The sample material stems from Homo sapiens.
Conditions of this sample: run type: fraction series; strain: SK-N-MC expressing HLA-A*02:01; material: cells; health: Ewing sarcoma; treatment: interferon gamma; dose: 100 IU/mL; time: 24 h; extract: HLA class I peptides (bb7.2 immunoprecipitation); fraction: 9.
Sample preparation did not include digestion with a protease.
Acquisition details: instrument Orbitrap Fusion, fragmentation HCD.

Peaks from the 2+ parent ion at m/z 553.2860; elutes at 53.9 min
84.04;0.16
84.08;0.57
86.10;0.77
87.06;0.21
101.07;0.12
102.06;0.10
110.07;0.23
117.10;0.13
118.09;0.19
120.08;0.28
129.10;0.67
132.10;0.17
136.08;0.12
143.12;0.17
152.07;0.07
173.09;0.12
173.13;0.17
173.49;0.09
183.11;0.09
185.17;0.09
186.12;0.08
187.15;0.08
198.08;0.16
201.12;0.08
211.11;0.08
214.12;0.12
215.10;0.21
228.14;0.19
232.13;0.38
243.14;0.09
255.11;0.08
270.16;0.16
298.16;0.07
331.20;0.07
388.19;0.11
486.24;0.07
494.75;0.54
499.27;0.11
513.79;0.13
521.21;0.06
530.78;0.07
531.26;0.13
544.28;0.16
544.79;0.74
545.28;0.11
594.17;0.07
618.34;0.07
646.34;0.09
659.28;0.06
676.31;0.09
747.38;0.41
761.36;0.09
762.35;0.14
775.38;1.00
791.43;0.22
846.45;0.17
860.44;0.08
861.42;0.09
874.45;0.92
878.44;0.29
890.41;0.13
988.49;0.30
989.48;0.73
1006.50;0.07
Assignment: VQDRFEVNV
Assignment confidence: 99%
Could also be: none in contention
Theoretical neutral mass: 1104.5564 Da
Mass error: +1.0 ppm
Matched intensity: 53%
Bonds covered: 7 of 8
From protein: ATP-dependent RNA helicase DDX39A (DDX39A, O00148)
Location: 402-410
Organism: Homo sapiens
Stretches of unproven order: D3-R4
Peak assignments:
84.04 → immonium E-H2O
87.06 → immonium N
101.07 → immonium Q
102.06 → immonium E
118.09 → y1
120.08 → immonium F
211.11 → b2-NH3
214.12 → y2-H2O
215.10 → y2-NH3
228.14 → b2
232.13 → y2
331.20 → y3
388.19 → b6^2+
486.24 → b8-NH3^2+
494.75 → b8^2+
499.27 → b4
544.28 → precursor-H2O^2+
618.34 → a5
646.34 → b5
747.38 → a6
775.38 → b6
846.45 → a7
861.42 → y7-NH3
874.45 → b7
878.44 → y7
988.49 → b8
989.48 → y8-NH3
1006.50 → y8